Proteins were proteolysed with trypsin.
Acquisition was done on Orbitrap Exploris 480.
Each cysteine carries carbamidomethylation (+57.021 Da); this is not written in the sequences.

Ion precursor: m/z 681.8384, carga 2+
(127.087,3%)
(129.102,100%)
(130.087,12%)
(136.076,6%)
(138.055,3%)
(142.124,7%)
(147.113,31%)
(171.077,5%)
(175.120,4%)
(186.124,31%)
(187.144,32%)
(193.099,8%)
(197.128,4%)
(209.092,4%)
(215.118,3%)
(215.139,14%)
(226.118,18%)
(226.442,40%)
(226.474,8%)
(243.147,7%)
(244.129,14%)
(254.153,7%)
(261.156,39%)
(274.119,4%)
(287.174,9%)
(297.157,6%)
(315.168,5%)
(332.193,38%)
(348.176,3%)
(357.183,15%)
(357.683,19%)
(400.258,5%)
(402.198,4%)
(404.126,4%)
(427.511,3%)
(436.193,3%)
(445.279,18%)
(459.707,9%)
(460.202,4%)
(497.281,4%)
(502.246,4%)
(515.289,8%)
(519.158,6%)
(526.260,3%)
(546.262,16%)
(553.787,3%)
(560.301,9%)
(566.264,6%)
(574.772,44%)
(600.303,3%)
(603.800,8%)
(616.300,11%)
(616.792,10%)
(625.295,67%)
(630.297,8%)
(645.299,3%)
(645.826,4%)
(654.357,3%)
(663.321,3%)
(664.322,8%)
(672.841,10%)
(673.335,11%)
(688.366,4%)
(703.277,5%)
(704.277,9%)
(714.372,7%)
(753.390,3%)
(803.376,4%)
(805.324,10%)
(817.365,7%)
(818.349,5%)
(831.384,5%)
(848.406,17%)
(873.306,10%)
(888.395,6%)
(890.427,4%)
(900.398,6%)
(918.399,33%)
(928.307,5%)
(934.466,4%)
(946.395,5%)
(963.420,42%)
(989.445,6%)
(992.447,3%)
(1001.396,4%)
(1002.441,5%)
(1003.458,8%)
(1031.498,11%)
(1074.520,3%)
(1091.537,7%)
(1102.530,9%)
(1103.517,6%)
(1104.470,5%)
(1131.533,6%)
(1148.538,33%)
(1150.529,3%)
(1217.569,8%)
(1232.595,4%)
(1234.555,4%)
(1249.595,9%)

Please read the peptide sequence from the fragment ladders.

A neutral mass of 1361.662 Da follows from the precursor at m/z 681.8384 with charge 2+.

y series (read from the C-terminus; start 19.018, water plus a proton):
y1 147.113: +128.095 = K
y2 261.156: +114.043 = N
y3 332.193: +71.037 = A
y4 445.279: +113.086 = L/I
y5 560.301: +115.022 = D
y6 688.366: +128.065 = Q
y7 848.406: +160.040 = C(+57.02)
y8 963.420: +115.014 = D
y10 1148.538: +185.118 = maybe G + K; order not shown
y11 1249.595: +101.057 = T
Between the last y ion and the whole peptide (MH+): 113.07 = L/I

b ions, from the N-terminus, starting at a proton (1.007):
b2 215.139: +214.132 = maybe L/I + T; order not shown
b4 400.258: +185.119 = maybe G + K; order not shown
b5 515.289: +115.031 = D
b7 803.376: +288.087 = maybe C(+57.02) + Q; order not shown
b8 918.399: +115.023 = D
b9 1031.498: +113.099 = L/I
b10 1102.530: +71.032 = A
(MH+ - H2O) less the final b ion: 242.13 = maybe E + L/I, or K + N; order not shown

These steps get as far as LT[185.119 Da]DCQDLANK, leaving the gaps open. L = Leu or Ile.

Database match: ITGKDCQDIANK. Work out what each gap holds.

GK weighs 185.116, for the gap of 185.119.
Peptide mass: 1361.661 Da (calculated).

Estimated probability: 99%
Marked peaks: 129.102 [y1-H2O] | 625.295 [y11^2] | 574.772 [y10^2] | 963.420 [y8] | 261.156 [y2] | 332.193 [y3] | 1148.538 [y10] | 918.399 [b8] | 187.144 [a2] | 147.113 [y1] | 186.124 [int(GK)] | 445.279 [y4] | 848.406 [y7] | 546.262 [y9^2] | 244.129 [y2-NH3] | 215.139 [b2] | 130.087 [y1-NH3] | 616.300 [y11-H2O^2] | 673.335 [prec-NH3^2] | 1031.498 [b9] | 616.792 [y11-NH3^2] | 672.841 [prec-H2O^2] | 1102.530 [b10] | 287.174 [int(TGK)] | 459.707 [b8^2] | 1249.595 [y11] | 560.301 [y5] | 515.289 [b5] | 254.153 [b3-H2O] | 243.147 [y2-H2O] | 900.398 [b8-H2O] | 566.264 [y10-NH3^2] | 946.395 [y8-NH3] | 315.168 [y3-NH3] | 400.258 [b4] | 404.126 [int(DCQ)] | 688.366 [y6] | 803.376 [b7] | 497.281 [b5-H2O] | 402.198 [int(TGKD)] | 197.128 [b2-H2O] | 1074.520 [a10]